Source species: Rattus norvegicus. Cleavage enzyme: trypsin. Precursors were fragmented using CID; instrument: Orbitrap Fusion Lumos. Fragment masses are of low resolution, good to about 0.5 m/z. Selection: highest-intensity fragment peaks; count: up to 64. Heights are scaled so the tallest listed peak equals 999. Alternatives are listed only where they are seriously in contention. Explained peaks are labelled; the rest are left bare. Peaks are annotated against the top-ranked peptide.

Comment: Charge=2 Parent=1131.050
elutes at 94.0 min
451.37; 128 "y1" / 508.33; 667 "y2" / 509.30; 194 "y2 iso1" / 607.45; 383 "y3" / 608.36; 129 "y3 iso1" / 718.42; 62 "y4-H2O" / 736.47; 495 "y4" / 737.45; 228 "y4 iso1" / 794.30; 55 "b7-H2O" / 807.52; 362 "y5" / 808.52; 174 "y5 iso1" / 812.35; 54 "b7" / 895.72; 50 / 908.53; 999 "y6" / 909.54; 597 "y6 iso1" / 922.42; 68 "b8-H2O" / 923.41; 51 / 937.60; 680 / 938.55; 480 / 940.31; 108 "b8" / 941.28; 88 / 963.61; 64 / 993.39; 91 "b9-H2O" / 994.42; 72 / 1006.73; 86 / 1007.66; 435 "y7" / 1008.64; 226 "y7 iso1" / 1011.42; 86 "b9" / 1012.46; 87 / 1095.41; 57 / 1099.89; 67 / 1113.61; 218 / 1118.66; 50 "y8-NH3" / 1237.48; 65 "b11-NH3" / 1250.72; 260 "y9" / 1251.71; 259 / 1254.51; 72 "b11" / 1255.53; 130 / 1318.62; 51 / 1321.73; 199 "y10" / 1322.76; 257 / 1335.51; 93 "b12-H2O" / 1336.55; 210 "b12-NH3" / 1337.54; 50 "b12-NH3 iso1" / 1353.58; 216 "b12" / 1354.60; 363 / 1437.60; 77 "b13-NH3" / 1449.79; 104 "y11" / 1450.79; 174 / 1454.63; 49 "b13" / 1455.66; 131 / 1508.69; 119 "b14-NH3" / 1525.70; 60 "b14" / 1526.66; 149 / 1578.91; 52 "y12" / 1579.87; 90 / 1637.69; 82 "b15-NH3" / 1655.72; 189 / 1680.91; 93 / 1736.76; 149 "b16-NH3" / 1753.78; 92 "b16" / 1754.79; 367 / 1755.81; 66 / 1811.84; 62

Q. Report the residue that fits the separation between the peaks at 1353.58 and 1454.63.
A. The spacing comes out at 101.05. That corresponds to threonine (T), residue mass 101.05.

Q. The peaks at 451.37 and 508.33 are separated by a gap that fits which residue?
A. The observed gap, 56.96, agrees with the residue mass of glycine (G), 57.02.

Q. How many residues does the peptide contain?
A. Peptide length = 18 residues.

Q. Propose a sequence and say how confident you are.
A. MTDSFTEQADQVTAEVGK(+304.21)
Confidence in the match: high